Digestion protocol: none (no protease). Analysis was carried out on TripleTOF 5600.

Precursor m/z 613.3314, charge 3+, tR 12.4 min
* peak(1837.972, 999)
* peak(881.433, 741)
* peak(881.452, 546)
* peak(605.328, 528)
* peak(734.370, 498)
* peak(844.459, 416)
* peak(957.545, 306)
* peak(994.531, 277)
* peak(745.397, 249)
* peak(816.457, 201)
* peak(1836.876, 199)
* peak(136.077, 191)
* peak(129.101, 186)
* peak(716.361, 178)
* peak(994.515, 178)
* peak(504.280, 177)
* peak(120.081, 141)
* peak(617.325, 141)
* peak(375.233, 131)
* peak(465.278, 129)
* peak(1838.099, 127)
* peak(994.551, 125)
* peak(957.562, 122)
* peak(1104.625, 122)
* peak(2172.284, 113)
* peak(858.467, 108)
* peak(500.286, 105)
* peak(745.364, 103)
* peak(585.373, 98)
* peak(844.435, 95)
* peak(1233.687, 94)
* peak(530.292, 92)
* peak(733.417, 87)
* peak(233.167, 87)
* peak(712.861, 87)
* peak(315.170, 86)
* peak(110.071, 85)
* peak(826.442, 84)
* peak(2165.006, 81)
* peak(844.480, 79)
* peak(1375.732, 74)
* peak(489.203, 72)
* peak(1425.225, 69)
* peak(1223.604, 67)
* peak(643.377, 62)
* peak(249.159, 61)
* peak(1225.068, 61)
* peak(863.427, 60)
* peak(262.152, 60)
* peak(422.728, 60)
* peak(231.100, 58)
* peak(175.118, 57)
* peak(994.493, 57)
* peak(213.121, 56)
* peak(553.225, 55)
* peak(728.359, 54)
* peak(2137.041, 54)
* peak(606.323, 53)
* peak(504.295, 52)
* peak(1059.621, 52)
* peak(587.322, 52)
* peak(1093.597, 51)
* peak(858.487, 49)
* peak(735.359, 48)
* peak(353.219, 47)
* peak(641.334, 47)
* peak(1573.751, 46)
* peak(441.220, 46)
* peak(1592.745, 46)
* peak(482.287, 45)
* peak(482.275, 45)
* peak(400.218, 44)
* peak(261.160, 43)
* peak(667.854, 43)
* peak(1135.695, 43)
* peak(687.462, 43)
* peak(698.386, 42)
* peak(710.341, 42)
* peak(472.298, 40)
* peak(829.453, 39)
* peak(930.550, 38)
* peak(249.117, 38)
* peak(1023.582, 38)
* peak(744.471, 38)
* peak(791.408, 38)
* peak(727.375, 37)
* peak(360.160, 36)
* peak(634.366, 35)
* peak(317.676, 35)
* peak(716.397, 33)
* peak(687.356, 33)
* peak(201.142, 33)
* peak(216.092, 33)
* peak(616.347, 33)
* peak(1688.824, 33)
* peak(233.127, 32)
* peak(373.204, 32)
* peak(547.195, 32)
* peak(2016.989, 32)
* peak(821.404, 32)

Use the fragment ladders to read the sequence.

The neutral mass of the precursor (m/z 613.3314, 3+) is 1836.972 Da.

Here is the y series, read from the C-terminus and starting from water plus a proton (19.018):
y1 175.118: +156.100 = R
y2 262.152: +87.034 = S
y3 375.233: +113.081 = L/I
y4 504.280: +129.047 = E
y5 605.328: +101.048 = T
y6 734.370: +129.042 = E
y7 881.433: +147.063 = F
y8 994.515: +113.082 = L/I
y9 1093.597: +99.082 = V
Delta mass, final y ion to intact peptide (MH+): 744.38 = an unread stretch

b series, N-terminal end first, starting from the mass of a proton (1.007):
b ion 530.292: +529.285 = an unread stretch
b ion 617.325: +87.033 = S
b ion 745.397: +128.072 = Q
b ion 844.459: +99.062 = V
b ion 957.545: +113.086 = L/I
b ion 1104.625: +147.080 = F
b ion 1233.687: +129.062 = E

What the steps support is (529.285 Da)SQVLFETELSR; they leave the rest open. Mass does not tell L from I, so L stands for either.

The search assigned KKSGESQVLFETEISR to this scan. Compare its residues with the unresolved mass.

The gap of 529.285 is KKSGE, calculated 529.286.
Peptide mass: 1836.958 Da (calculated).

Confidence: secure
Identified fragments: {"120.081": "Imm-F", "129.101": "b2 2+", "175.118": "y1", "231.100": "int. ET", "233.167": "int. LF-CO", "261.160": "int. LF", "262.152": "y2", "315.170": "int. SQV", "373.204": "b7 2+", "375.233": "y3", "422.728": "b8 2+", "441.220": "y7 2+", "504.280": "y4", "530.292": "b5", "587.322": "y5-H2O", "605.328": "y5", "606.323": "y5 M+1", "617.325": "b6", "667.854": "b12 2+", "710.341": "y12-H2O 2+", "716.361": "y6-H2O", "727.375": "b7-H2O", "728.359": "b7-NH3", "734.370": "y6", "745.397": "b7", "791.408": "y14 2+", "816.457": "a8", "826.442": "b8-H2O", "844.459": "b8", "863.427": "y7-H2O", "881.433": "y7", "957.545": "b9", "994.515": "y8", "1093.597": "y9", "1104.625": "b10", "1233.687": "b11", "1837.972": "precursor"}